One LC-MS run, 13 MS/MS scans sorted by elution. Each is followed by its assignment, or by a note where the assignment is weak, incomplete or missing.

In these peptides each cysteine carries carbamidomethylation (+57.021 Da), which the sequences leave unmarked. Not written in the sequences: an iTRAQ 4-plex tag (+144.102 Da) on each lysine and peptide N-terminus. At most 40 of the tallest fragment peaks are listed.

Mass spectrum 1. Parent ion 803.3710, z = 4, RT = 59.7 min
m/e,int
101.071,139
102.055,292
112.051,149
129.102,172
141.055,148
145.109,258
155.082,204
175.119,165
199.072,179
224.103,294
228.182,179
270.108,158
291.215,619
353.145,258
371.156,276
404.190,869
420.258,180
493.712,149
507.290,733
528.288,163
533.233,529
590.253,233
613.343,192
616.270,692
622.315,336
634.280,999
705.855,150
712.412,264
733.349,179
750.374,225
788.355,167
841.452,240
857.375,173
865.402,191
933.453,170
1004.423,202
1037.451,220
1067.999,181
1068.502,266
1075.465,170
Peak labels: 291.215 is y1 | 420.258 is y2 | 507.290 is y3 | 622.315 is y4 | 750.374 is y5 | 865.402 is y6 | 1037.451 is y8 | 933.453 is y14++ | 1067.999 is y17++ | 404.190 is b3 | 533.233 is b4 | 634.280 is b5 | 788.355 is b7 | 1004.423 is b9 | 1075.465 is b10 | 733.349 is y5-NH3 | 616.270 is b5-H2O | 857.375 is b8-H2O | 155.082 is internal PG | 270.108 is internal PGD | 371.156 is internal PGSE | 613.343 is internal PGDKA | 712.412 is internal PGDKAV | 101.071 is immonium Q | 102.055 is immonium E | 145.109 is cleaved tag | 1068.502 is y17++ isotope
Proposed peptide: SGDETPGSEAPGDKAVEEQGDDQDSEK isolated at M+1, probability 99%
Chemical formula: C121[13C]9H205N34[15N]3O57; Calculated monoisotopic mass: 3208.4493 Da; Backbone bonds with an ion: 14 of 26; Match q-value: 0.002; Source protein: Heterogeneous nuclear ribonucleoprotein U-like protein 2 (Hnrnpul2, Q00PI9); Protein's organism: Mus musculus

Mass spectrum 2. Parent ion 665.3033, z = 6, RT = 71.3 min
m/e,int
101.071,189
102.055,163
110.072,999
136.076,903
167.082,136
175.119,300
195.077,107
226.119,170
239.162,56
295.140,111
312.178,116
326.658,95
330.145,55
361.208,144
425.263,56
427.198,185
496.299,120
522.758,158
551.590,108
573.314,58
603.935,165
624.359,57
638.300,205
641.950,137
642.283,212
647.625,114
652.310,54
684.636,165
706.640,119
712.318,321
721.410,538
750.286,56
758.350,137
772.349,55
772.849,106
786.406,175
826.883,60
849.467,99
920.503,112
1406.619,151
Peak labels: 175.119 is y1 | 312.178 is y2 | 425.263 is y3 | 496.299 is y4 | 624.359 is y5 | 721.410 is y6 | 361.208 is y6++ | 849.467 is y7 | 920.503 is y8 | 573.314 is y10++ | 522.758 is b8++ | 638.300 is b11++ | 772.349 is b13++ | 603.935 is b15+++ | 641.950 is b16+++ | 684.636 is b17+++ | 786.406 is y14-H3PO4++ | 826.883 is y14-NH3++ | 226.119 is internal PQ | 750.286 is internal PPYS[Phospho]PQ | 101.071 is immonium Q | 102.055 is immonium E | 110.072 is immonium H | 136.076 is immonium Y | 642.283 is b16+++ isotope | 772.849 is b13++ isotope
Proposed peptide: SSEPVREDSSGMHHENQTYPPYS[Phospho]PQAQPQAIHR isolated at M+2, probability 85%; SSEPVREDSSGMHHENQTY[Phospho]PPYSPQAQPQAIHR isolated at M+2, probability 5%
Same sequence; the site is what is uncertain.
Chemical formula: C163[13C]3H251N51[15N]O59PS; Calculated monoisotopic mass: 3983.7768 Da; Backbone bonds with an ion: 15 of 32; Source protein: Tight junction protein 1 (Tjp1, P39447); Protein's organism: Mus musculus

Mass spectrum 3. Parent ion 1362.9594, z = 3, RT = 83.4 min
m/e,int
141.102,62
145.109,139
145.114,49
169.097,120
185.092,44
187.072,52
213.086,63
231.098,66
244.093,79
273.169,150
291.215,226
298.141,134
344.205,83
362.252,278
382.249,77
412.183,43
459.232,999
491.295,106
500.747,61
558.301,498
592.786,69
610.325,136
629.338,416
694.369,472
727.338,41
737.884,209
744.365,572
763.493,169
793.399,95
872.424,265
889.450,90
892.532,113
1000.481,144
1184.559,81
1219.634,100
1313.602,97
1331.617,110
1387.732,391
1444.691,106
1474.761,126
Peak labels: 291.215 is y1 | 362.252 is y2 | 491.295 is y3 | 763.493 is y4 | 382.249 is y4++ | 892.532 is y5 | 273.169 is b1 | 344.205 is b2 | 459.232 is b3 | 558.301 is b4 | 629.338 is b5 | 744.365 is b6 | 872.424 is b7 | 1000.481 is b8 | 1331.617 is b11 | 1219.634 is y8-H3PO4 | 610.325 is y8-H3PO4++ | 1387.732 is y10-H3PO4 | 694.369 is y10-H3PO4++ | 1474.761 is y11-H3PO4 | 737.884 is y11-H3PO4++ | 727.338 is b6-NH3 | 1184.559 is b10-H2O | 1313.602 is b11-H2O | 141.102 is internal PA-CO | 169.097 is internal PA | 185.092 is internal SP | 187.072 is internal AD | 213.086 is internal TE-H2O | 231.098 is internal TE | 244.093 is internal DQ | 298.141 is internal PAE | 412.183 is internal PAEN | 145.109 is cleaved tag
Proposed peptide: QADVADQQTTELPAENGETENQSPAS[Phospho]EEEKEAK isolated at M+1, probability 98%
Chemical formula: C156[13C]9H266N44[15N]3O71P; Calculated monoisotopic mass: 4084.8599 Da; Backbone bonds with an ion: 14 of 32; Source protein: Non-histone chromosomal protein HMG-14 (Hmgn1, P18608); Protein's organism: Mus musculus

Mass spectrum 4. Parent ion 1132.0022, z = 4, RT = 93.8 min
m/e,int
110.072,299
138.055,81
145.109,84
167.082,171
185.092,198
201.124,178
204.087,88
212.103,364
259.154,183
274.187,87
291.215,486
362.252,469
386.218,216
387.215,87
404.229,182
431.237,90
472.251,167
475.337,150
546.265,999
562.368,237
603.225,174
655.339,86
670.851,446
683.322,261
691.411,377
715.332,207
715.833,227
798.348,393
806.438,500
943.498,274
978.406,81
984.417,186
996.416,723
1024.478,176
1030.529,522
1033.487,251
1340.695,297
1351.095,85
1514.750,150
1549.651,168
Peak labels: 291.215 is y1 | 362.252 is y2 | 475.337 is y3 | 562.368 is y4 | 691.411 is y5 | 806.438 is y6 | 943.498 is y7 | 472.251 is y7++ | 1030.529 is y8 | 1340.695 is y11 | 670.851 is y11++ | 1514.750 is y13 | 259.154 is b1 | 431.237 is b3 | 546.265 is b4 | 683.322 is b5 | 798.348 is b6 | 274.187 is y1-NH3 | 996.416 is b8-H3PO4 | 984.417 is b17-H3PO4++ | 167.082 is internal PS-H2O | 185.092 is internal PS | 201.124 is internal IS | 212.103 is internal PN | 603.225 is internal PSSESD | 110.072 is immonium H | 145.109 is cleaved tag
Proposed peptide: NTADHDES[Phospho]PPRT[Phospho]PTGNAPSSESDIDISSPNVSHDESIAK isolated at M+2, probability 40%; NTADHDES[Phospho]PPRTPTGNAPSSESDIDISS[Phospho]PNVSHDESIAK isolated at M+2, probability 15%; NTADHDES[Phospho]PPRTPT[Phospho]GNAPSSESDIDISSPNVSHDESIAK isolated at M+2, probability 10%
Same sequence; the site is what is uncertain.

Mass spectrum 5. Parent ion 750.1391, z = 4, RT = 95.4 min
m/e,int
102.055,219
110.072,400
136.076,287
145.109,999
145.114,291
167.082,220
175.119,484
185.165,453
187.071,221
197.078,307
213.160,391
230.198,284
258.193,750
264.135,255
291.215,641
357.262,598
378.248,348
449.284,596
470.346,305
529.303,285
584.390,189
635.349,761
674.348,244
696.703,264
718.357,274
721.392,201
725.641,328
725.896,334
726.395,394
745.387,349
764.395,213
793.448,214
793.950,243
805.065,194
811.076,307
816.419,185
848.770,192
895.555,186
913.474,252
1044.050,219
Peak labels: 291.215 is y1 | 378.248 is y2 | 449.284 is y3 | 635.349 is y5 | 258.193 is b1 | 357.262 is b2 | 470.346 is b3 | 584.390 is b4 | 793.448 is y12-H3PO4++ | 1044.050 is y17-H3PO4++ | 230.198 is a1 | 725.641 is precursor-H3PO4++++ | 102.055 is immonium E | 145.109 is cleaved tag | 725.896 is precursor-H3PO4++++ isotope | 793.950 is y12-H3PO4++ isotope
Proposed peptide: LVINGGN[Deamidated]GTVEDRKPS[Phospho]ELNGEASK, probability 55%; LVINGGNGTVEDRKPS[Phospho]ELNGEASK isolated at M+1, probability 20%; LVINGGNGTVEDRKPS[Phospho]ELN[Deamidated]GEASK, probability 5%; LVINGGNGT[Phospho]VEDRKPSELNGEASK isolated at M+1, probability 5%
Source protein: CD44 antigen (Cd44, P15379); Protein's organism: Mus musculus

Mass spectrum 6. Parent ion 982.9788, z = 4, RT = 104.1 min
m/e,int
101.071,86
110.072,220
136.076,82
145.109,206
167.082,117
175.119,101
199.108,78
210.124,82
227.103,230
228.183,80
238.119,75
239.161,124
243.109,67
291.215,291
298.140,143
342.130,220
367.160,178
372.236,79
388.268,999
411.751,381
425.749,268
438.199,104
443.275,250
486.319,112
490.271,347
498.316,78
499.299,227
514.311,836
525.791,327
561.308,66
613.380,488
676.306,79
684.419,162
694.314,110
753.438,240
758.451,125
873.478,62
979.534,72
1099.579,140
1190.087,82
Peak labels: 291.215 is y1 | 388.268 is y2 | 758.451 is y5 | 873.478 is y6 | 1099.579 is y8 | 1190.087 is y21++ | 372.236 is b2 | 443.275 is b3 | 514.311 is b4 | 613.380 is b5 | 684.419 is b6 | 498.316 is y3-H2O | 499.299 is y3-NH3 | 753.438 is b7-H3PO4 | 979.534 is b9-H3PO4 | 486.319 is a4 | 199.108 is internal TP | 227.103 is internal PE | 243.109 is internal NQ | 298.140 is internal PEA | 342.130 is internal PED | 101.071 is immonium Q | 110.072 is immonium H | 145.109 is cleaved tag
Proposed peptide: INAAVAS[Phospho]PEAASNQPEAASTHPVTTSTPEDLEQPK isolated at M+2, probability 75%; INAAVAS[Phospho]PEAASN[Deamidated]QPEAASTHPVTTSTPEDLEQPK isolated at M+1, probability 10%
Either deamidation, or the instrument picked a heavier isotope.
Source protein: Protein PML (Pml, Q60953); Protein's organism: Mus musculus

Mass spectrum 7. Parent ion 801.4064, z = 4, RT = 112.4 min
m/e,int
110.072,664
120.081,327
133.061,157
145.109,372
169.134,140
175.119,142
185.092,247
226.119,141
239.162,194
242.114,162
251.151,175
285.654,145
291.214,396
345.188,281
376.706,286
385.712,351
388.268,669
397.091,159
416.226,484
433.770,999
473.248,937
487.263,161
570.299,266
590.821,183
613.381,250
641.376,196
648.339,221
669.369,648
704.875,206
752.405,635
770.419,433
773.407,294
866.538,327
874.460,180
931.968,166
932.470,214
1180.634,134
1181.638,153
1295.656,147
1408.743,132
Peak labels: 291.214 is y1 | 388.268 is y2 | 613.381 is y4 | 866.538 is y6 | 433.770 is y6++ | 345.188 is b2 | 416.226 is b3 | 473.248 is b4 | 570.299 is b5 | 669.369 is b6 | 770.419 is b7 | 1180.634 is y9-H3PO4 | 590.821 is y9-H3PO4++ | 1295.656 is y10-H3PO4 | 648.339 is y10-H3PO4++ | 1408.743 is y11-H3PO4 | 704.875 is y11-H3PO4++ | 773.407 is y12-H3PO4++ | 874.460 is y14-H3PO4++ | 931.968 is y15-H3PO4++ | 752.405 is b7-H2O | 641.376 is a6 | 226.119 is internal PQ | 251.151 is internal HL | 110.072 is immonium H | 145.109 is cleaved tag | 932.470 is y15-H3PO4++ isotope | 1181.638 is y9-H3PO4 isotope
Proposed peptide: AEAGPVTLGTTVDTTHLDNMS[Phospho]PRPQPK isolated at M+1, probability 99%
Chemical formula: C128[13C]6H222N37[15N]2O47PS; Calculated monoisotopic mass: 3200.5781 Da; Backbone bonds with an ion: 10 of 26; Source protein: Actin filament-associated protein 1-like 2 (Afap1l2, Q5DTU0); Protein's organism: Mus musculus

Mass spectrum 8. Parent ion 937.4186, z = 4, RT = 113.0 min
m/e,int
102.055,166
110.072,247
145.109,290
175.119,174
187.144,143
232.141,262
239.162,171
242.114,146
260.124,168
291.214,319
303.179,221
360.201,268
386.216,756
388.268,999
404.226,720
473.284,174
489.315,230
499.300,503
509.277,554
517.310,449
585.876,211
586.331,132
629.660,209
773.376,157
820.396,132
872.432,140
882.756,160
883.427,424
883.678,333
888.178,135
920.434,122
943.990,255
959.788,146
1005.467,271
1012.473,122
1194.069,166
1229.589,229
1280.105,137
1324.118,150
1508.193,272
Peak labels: 291.214 is y1 | 388.268 is y2 | 509.277 is y7++ | 943.990 is y15++ | 629.660 is y15+++ | 773.376 is y19+++ | 232.141 is b1 | 303.179 is b2 | 404.226 is b3 | 517.310 is b4 | 1194.069 is y20-H3PO4++ | 1229.589 is y21-H3PO4++ | 1280.105 is y22-H3PO4++ | 386.216 is b3-H2O | 499.300 is b4-H2O | 586.331 is b5-H3PO4 | 489.315 is a4 | 242.114 is internal STA-H2O | 260.124 is internal STA | 102.055 is immonium E | 145.109 is cleaved tag
Proposed peptide: SATLS[Phospho]STESTAS[Phospho]GMQDEVRAVGEEQRSEEPK isolated at M+2, probability 35%; SAT[Phospho]LSSTESTAS[Phospho]GMQDEVRAVGEEQRSEEPK isolated at M+2, probability 15%; SATLSS[Phospho]TESTAS[Phospho]GMQDEVRAVGEEQRSEEPK isolated at M+2, probability 10%; SATLSST[Phospho]ESTAS[Phospho]GMQDEVRAVGEEQRSEEPK isolated at M+2, probability 5%
Same sequence; the site is what is uncertain.

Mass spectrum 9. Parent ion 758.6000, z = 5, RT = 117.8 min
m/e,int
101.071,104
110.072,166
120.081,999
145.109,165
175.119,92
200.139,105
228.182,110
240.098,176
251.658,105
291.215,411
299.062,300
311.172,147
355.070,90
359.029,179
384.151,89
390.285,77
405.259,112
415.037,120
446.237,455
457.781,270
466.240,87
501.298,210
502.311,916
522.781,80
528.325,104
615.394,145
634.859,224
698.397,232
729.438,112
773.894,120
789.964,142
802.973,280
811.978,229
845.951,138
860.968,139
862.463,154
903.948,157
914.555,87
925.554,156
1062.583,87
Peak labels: 291.215 is y1 | 405.259 is y2 | 502.311 is y3 | 251.658 is y3++ | 615.394 is y4 | 729.438 is y5 | 925.554 is y7 | 860.968 is y13++ | 446.237 is b3 | 914.555 is b6 | 457.781 is b6++ | 501.298 is b7++ | 903.948 is b14++ | 811.978 is y13-H3PO4++ | 634.859 is b10-H3PO4++ | 773.894 is b12-H2O++ | 311.172 is internal PVN | 528.325 is internal PASK | 101.071 is immonium Q | 120.081 is immonium F | 145.109 is cleaved tag
Proposed peptide: TAEPVKSPTS[Phospho]PTQNLFPASKTS[Phospho]PVNLPNK isolated at M+2, probability 55%; TAEPVKSPTS[Phospho]PTQNLFPAS[Phospho]KTSPVNLPNK isolated at M+2, probability 10%; TAEPVKSPTS[Phospho]PTQNLFPASKT[Phospho]SPVNLPNK isolated at M+2, probability 5%; TAEPVKS[Phospho]PTSPTQNLFPASKTS[Phospho]PVNLPNK isolated at M+2, probability 5%
Same sequence; the site is what is uncertain.

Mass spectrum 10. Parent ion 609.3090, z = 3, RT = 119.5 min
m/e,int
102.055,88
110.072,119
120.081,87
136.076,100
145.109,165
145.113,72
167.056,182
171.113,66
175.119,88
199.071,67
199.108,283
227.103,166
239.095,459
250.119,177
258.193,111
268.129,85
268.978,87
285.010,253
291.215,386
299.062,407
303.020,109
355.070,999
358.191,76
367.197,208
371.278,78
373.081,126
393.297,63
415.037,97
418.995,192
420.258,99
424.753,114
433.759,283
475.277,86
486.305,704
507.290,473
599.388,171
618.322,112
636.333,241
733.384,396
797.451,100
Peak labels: 291.215 is y1 | 420.258 is y2 | 258.193 is b1 | 371.278 is b2 | 486.305 is b3 | 599.388 is b4 | 618.322 is y4-H3PO4 | 358.191 is y5-H3PO4++ | 797.451 is b6-H2O | 102.055 is immonium E | 145.109 is cleaved tag
Proposed peptide: LIDLESPTPES[Phospho]Q[Deamidated]K, probability 45%

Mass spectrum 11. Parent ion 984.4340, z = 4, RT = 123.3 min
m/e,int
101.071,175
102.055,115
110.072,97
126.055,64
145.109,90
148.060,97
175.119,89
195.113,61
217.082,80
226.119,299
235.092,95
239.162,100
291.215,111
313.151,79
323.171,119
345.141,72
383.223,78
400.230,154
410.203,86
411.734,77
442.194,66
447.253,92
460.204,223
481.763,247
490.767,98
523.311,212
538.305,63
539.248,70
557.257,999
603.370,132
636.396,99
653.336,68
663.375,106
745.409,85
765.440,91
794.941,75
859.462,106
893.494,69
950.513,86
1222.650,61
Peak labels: 148.060 is y1 | 235.092 is y2 | 460.204 is y4 | 557.257 is y5 | 523.311 is b3 | 636.396 is b4 | 765.440 is b5 | 383.223 is b5++ | 411.734 is b6++ | 893.494 is b7 | 447.253 is b7++ | 217.082 is y2-H2O | 345.141 is y3-H2O | 442.194 is y4-H2O | 539.248 is y5-H2O | 481.763 is b8-H3PO4++ | 538.305 is b9-H3PO4++ | 195.113 is internal PP | 226.119 is internal QP | 313.151 is internal PQS | 323.171 is internal QPP | 410.203 is internal PPQS | 101.071 is immonium Q | 102.055 is immonium E | 110.072 is immonium H | 145.109 is cleaved tag
Proposed peptide: QLHIEGAS[Phospho]LELSDDDTESKTS[Phospho]DVNDTQPPQSE isolated at M+1, probability 10%; QLHIEGAS[Phospho]LELS[Phospho]DDDTESKTSDVNDTQPPQSE isolated at M+1, probability 10%; QLHIEGAS[Phospho]LELSDDDTES[Phospho]KTSDVNDTQPPQSE isolated at M+1, probability 10%; QLHIEGAS[Phospho]LELSDDDT[Phospho]ESKTSDVNDTQPPQSE isolated at M+1, probability 5%
Same sequence; the site is what is uncertain.

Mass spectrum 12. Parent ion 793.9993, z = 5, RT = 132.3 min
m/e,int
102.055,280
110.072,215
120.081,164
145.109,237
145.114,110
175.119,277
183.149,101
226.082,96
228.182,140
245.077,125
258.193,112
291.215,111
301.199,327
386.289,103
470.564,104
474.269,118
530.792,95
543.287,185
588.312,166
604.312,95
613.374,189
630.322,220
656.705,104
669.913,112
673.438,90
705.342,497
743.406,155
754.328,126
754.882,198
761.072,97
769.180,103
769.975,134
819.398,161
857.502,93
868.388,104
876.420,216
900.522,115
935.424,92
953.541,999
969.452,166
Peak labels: 175.119 is y1 | 543.287 is y5 | 630.322 is y6 | 743.406 is y7 | 953.541 is y9 | 613.374 is y10++ | 669.913 is y11++ | 769.975 is y13++ | 900.522 is y16++ | 258.193 is b1 | 474.269 is b3 | 588.312 is b4 | 754.328 is b10++ | 868.388 is b12++ | 935.424 is b7-H3PO4 | 604.312 is b8-H3PO4++ | 705.342 is b10-H3PO4++ | 754.882 is b11-H3PO4++ | 819.398 is b12-H3PO4++ | 876.420 is b13-H3PO4++ | 969.452 is b15-H3PO4++ | 245.077 is internal DE | 386.289 is internal LK | 102.055 is immonium E | 145.109 is cleaved tag
Proposed peptide: ISENYS[Phospho]DKSDVENADESSSSILKPLISPAAER isolated at M+2, probability 90%; ISENYSDKS[Phospho]DVENADESSSSILKPLISPAAER isolated at M+2, probability 5%
Same sequence; the site is what is uncertain.
Chemical formula: C157[13C]9H272N42[15N]3O64P; Calculated monoisotopic mass: 3962.9363 Da; Backbone bonds with an ion: 14 of 31; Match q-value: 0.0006; Source protein: Electrogenic sodium bicarbonate cotransporter 1 (Slc4a4, O88343); Protein's organism: Mus musculus

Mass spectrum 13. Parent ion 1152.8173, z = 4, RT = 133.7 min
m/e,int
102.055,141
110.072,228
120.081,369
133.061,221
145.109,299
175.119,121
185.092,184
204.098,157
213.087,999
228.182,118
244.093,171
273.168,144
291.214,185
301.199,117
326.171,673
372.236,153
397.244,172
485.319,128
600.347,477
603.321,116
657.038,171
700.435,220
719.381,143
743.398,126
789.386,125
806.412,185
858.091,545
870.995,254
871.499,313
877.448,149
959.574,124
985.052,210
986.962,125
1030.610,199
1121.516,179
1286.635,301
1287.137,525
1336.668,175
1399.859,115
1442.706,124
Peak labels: 133.061 is y1 | 204.098 is y2 | 719.381 is y5 | 806.412 is y6 | 877.448 is y7 | 1121.516 is y9 | 273.168 is b1 | 372.236 is b2 | 485.319 is b3 | 600.347 is b4 | 959.574 is b6 | 1030.610 is b7 | 1399.859 is b9 | 700.435 is b9++ | 870.995 is b12++ | 985.052 is b14++ | 657.038 is b14+++ | 1286.635 is b19++ | 858.091 is b19+++ | 789.386 is y6-NH3 | 185.092 is internal PD-CO | 213.087 is internal PD | 244.093 is internal EN | 326.171 is internal PDL | 603.321 is internal SKNE | 102.055 is immonium E | 120.081 is immonium F | 145.109 is cleaved tag | 871.499 is b12++ isotope | 1287.137 is b19++ isotope
Proposed peptide: QVLDSKAPKPEDIDEEDDDVPDLVENFDEASKNEAN isolated at M+2, probability 80%; QVLDSKAPKPEDIDEEDDDVPDLVEN[Deamidated]FDEASKNEAN isolated at M+1, probability 5%
Either deamidation, or the instrument picked a heavier isotope.
Source protein: Transcription factor BTF3 homolog 4 (Btf3l4, Q9CQH7); Protein's organism: Mus musculus

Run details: The sample comes from Mus musculus. Sample details: material: primary astrocytes; extract: singly phosphorylated peptides; fraction: 2. Cleavage enzyme: trypsin. Instrument: Q Exactive.